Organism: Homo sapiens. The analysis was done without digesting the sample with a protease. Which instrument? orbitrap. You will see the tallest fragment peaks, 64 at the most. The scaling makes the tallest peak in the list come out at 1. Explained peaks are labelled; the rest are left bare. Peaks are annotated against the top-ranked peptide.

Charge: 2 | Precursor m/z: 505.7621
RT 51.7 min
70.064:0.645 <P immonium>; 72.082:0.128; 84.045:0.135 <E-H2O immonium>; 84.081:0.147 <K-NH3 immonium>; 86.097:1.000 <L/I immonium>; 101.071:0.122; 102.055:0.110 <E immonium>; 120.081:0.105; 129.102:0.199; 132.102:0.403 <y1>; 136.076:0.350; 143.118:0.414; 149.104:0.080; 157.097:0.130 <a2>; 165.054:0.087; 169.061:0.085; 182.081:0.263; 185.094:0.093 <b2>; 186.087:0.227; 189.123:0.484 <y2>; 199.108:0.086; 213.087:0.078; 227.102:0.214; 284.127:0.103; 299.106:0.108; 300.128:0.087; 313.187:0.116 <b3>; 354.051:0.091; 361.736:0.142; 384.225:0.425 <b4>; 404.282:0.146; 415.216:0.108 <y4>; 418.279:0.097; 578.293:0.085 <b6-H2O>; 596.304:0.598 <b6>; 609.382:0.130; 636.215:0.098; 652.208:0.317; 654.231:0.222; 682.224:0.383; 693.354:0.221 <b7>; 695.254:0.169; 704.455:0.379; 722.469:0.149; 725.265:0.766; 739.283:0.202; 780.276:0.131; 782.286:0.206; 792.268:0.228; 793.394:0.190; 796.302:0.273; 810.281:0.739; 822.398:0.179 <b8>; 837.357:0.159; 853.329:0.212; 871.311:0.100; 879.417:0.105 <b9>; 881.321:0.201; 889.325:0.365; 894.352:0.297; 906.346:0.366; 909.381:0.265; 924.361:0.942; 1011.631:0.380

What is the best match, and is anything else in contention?
SPKAPDPEGL (0.99)